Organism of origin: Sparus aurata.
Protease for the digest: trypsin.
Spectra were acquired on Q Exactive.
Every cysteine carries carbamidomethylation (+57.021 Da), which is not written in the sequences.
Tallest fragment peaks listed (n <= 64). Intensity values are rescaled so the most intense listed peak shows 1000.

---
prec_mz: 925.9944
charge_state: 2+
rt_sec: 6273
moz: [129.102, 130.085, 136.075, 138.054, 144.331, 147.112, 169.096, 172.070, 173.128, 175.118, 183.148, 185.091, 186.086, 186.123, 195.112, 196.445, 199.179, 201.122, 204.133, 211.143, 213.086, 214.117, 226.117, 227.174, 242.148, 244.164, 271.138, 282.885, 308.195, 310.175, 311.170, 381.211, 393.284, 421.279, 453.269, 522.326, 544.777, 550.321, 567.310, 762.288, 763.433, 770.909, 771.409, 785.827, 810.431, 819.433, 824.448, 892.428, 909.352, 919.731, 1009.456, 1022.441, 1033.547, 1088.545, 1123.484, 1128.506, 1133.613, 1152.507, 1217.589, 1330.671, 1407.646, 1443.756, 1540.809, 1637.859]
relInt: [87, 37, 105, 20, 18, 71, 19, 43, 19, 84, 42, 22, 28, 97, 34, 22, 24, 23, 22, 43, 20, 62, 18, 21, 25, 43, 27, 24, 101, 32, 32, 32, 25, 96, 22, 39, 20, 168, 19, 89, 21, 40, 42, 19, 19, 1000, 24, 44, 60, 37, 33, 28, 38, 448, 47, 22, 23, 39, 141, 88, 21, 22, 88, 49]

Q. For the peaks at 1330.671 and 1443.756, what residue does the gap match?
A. The observed gap, 113.085, agrees with the residue mass of leucine or isoleucine (L/I), 113.084.

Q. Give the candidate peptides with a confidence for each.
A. NVPPILEPVGCSTLAQR (0.99)

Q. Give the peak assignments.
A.
175.118	y1
892.428	y8
1088.545	y10
544.777	y10^2+
1217.589	y11
1330.671	y12
1443.756	y13
1540.809	y14
770.909	y14^2+
1637.859	y15
819.433	y15^2+
214.117	b2
311.170	b3
763.433	b7
810.431	y15-18^2+
186.123	a2
183.148	internal-PI-28
195.112	internal-PP
199.179	internal-IL-28
211.143	internal-PI
227.174	internal-IL
308.195	internal-PPI
421.279	internal-PPIL
453.269	internal-PILE
550.321	internal-PPILE
771.409	y14^2+ 13C

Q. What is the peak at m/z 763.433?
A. The ion at m/z 763.433 is b7, corresponding to the first 7 residues (NVPPILE), charge 1+.

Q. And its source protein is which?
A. Ribosomal protein S6 kinase (RPS6KA3, A0A671X2C1), residues 712 to 728.